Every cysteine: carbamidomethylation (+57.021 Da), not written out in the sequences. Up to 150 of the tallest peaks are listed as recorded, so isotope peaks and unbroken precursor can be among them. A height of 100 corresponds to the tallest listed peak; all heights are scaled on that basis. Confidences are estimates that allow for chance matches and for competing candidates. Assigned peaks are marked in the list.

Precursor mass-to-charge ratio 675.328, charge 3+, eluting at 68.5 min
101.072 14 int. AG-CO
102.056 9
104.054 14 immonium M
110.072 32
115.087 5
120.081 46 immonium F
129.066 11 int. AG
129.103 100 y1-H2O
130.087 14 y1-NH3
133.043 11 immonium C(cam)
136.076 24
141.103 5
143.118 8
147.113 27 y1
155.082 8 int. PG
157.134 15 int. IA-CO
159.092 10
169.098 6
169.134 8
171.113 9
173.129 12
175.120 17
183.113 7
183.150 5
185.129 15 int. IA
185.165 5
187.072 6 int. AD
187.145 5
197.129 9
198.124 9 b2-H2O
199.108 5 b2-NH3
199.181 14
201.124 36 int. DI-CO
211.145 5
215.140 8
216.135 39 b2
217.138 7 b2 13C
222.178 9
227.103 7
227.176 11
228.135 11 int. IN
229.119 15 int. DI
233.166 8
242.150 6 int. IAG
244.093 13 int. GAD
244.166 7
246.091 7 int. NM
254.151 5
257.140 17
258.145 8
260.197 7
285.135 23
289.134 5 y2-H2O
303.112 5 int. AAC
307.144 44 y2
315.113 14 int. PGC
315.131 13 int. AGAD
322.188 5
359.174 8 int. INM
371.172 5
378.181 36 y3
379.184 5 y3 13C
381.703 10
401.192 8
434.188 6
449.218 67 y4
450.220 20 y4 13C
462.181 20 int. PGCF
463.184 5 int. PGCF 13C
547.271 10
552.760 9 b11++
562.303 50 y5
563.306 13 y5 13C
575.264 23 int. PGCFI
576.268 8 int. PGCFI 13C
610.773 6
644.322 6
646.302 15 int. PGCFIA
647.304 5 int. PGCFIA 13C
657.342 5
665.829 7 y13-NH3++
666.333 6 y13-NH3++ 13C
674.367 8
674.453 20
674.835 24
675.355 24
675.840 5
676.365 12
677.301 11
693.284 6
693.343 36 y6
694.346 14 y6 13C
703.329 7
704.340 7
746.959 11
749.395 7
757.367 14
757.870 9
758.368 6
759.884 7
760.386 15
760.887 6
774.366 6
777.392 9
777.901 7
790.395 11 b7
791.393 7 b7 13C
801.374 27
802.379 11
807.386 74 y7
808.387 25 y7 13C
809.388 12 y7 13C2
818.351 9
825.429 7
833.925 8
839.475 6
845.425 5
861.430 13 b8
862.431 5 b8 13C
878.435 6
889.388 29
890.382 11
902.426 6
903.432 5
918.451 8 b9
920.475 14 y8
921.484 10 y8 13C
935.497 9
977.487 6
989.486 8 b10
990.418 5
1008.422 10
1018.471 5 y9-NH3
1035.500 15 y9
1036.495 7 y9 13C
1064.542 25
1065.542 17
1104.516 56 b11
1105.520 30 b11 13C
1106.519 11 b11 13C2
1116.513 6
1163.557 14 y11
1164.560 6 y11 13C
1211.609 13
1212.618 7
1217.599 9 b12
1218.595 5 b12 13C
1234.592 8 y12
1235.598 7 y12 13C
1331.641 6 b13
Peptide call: SKPGCFIAGADINMLAACK, 99%
Modifications: only the fixed ones; Chemical formula: C86H142N24O26S3; Share of listed intensity explained: 60%; Backbone bonds with an ion: 13 of 18; Protein match: Trifunctional enzyme subunit alpha, mitochondrial (HADHA, P40939); Organism: Homo sapiens; Neutral mass: 2022.962 Da; Order taken from the database: S1-K2, P3-I7

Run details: The material is from Homo sapiens. The sample: material: kidney tissue; method: LC-MS/MS, Q Exactive HF. Fragmentation by HCD.